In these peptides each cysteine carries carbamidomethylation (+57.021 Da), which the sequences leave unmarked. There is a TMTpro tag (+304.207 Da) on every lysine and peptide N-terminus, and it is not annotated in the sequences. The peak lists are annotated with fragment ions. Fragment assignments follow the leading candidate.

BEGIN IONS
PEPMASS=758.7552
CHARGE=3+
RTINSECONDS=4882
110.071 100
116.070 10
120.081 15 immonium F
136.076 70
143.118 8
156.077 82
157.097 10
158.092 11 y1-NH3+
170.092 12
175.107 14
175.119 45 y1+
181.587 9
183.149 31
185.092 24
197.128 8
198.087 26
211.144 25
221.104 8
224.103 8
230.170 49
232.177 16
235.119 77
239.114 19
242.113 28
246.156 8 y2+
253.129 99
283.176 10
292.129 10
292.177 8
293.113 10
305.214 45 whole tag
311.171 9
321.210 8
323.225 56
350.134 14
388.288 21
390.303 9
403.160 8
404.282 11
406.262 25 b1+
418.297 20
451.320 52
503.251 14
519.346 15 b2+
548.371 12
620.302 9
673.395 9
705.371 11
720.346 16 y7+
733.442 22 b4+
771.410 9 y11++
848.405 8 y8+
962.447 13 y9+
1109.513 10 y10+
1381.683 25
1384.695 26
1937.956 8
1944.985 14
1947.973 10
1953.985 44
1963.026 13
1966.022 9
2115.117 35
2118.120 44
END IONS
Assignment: TLVDKFNQGMANTAR
P(correct): 0.90
Modifications: only the fixed ones; Calculated mass: 2273.2447 Da; Precursor error: -0.4 ppm; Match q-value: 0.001; From protein: Protein disulfide isomerase Creld2 (Creld2, Q9CYA0); Residues: 34-48; Species: Mus musculus

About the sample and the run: Species of origin: Mus musculus. Recorded for this sample: material: chondrocytes; extract: total protein (unenriched); fraction: 08. The peptides come from proteins digested with trypsin. Analysis was carried out on Orbitrap Fusion Lumos.